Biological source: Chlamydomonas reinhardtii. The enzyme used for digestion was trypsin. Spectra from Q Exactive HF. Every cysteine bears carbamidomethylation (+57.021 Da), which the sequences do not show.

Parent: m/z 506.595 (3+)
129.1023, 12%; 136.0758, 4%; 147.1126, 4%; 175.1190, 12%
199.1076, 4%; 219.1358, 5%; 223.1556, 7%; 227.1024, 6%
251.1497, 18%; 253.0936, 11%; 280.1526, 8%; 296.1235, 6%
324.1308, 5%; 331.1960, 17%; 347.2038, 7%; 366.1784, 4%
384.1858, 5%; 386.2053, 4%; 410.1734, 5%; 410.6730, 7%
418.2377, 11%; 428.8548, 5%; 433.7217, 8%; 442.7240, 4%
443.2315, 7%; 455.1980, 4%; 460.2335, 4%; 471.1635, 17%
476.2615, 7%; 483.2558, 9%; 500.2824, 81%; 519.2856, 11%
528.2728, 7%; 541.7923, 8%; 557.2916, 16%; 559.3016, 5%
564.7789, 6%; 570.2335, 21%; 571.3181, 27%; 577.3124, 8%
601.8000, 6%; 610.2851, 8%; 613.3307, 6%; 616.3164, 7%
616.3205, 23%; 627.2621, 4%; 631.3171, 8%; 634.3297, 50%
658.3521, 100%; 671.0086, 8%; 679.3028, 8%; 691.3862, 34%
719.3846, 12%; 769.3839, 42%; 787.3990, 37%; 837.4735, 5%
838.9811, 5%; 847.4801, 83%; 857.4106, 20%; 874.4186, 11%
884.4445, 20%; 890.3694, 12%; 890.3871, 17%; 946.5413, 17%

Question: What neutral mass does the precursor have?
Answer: 1516.763 Da, the result of (m/z minus 1.00728) times 3.

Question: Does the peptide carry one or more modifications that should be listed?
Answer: No, nothing to report.

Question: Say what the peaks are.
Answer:
175.12	y1 +R
500.28	y4 +PVE
571.32	y5 +A
658.35	y6 +S
787.40	y7 +E
884.44	y8 +P
442.72	y8^2
251.15	b2 +HL
476.26	b5 +PAG
577.31	b6 +T
634.33	b7 +G
386.21	y3-NH3
483.26	y4-NH3
769.38	y7-H2O
433.72	y8-H2O^2
559.30	b6-H2O
280.15	b6-H2O^2
616.32	b7-H2O
223.16	a2
199.11	int. PE-CO
227.10	int. PE
384.19	int. PAGTG

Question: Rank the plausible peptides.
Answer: HLPAGTGPESAPVER
Reliability: very high, 99%

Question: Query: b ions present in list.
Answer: b2, b5, b6 and b7.

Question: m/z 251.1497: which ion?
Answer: m/z: 251.1497 | Ion: b2 | Description: the first 2 residues (HL), charge 1+

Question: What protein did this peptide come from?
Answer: Squalene monooxygenase (CHLRE_17g734644v5, A0A2K3CR99), residues 180 to 194.